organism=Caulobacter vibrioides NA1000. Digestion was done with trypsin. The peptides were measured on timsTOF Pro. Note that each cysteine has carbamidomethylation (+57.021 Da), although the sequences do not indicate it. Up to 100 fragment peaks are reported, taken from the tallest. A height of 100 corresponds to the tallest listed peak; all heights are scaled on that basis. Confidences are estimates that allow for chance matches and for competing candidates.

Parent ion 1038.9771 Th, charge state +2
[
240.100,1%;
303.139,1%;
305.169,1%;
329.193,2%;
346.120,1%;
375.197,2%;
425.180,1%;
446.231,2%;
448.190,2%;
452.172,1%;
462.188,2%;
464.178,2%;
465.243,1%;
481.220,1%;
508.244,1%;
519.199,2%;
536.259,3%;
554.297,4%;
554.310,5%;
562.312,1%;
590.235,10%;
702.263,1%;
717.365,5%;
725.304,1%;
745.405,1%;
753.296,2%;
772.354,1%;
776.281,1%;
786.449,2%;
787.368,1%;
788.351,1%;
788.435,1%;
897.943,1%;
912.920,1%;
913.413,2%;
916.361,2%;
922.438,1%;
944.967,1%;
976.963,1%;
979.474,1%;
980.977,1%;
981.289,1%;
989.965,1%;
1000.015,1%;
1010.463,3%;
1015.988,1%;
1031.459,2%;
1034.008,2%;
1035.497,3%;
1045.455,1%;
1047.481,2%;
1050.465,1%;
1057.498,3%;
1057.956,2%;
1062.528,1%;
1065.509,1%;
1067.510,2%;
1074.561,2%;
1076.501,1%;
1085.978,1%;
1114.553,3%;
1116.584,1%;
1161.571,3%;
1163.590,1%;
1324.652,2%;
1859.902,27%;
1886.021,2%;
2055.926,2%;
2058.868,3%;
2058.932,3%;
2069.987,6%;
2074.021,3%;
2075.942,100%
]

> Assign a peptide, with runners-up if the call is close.
GCPFGAYYSSNSGGLIAAER
Conf.: 99%

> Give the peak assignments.
* 375.20 = y3+
* 446.23 = y4+
* 786.45 = y8+
* 1074.56 = y11+
* 1161.57 = y12+
* 1324.65 = y13+
* 1859.90 = y18+
* 1010.46 = y19++
* 462.19 = b4+
* 519.20 = b5+
* 590.24 = b6+
* 753.30 = b7+
* 916.36 = b8+
* 725.30 = a7+
* 452.17 = int. YSSN